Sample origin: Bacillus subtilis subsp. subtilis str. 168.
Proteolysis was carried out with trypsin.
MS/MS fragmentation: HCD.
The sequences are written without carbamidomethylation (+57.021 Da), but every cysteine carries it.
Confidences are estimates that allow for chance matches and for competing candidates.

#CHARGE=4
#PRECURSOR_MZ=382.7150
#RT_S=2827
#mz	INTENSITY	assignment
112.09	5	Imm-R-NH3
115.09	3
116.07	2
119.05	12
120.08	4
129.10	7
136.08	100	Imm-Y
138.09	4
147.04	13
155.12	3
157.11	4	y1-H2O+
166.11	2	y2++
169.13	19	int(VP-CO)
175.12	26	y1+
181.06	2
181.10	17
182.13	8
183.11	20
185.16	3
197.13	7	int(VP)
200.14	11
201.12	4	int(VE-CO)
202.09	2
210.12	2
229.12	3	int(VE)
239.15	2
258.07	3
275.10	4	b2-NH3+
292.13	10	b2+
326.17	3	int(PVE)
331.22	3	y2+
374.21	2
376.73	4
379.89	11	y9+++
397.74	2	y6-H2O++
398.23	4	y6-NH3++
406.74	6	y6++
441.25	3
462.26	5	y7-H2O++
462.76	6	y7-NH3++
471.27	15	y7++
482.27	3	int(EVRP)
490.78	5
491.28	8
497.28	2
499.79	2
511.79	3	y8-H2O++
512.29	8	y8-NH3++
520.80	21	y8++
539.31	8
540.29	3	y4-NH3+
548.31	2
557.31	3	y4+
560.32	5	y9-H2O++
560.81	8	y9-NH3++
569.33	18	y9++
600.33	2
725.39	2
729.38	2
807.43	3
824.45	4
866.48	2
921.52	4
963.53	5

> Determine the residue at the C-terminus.
Arginine (R)

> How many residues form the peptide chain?
12 residues long.

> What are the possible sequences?
YQVPVEVRPERR (prob. 0.99)

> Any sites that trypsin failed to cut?
1 found, after R11.

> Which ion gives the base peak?
mz=136.08; ion=Imm-Y; description=the immonium ion of tyrosine

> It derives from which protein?
Small ribosomal subunit protein uS7 (rpsG, P21469), residues 85 to 96.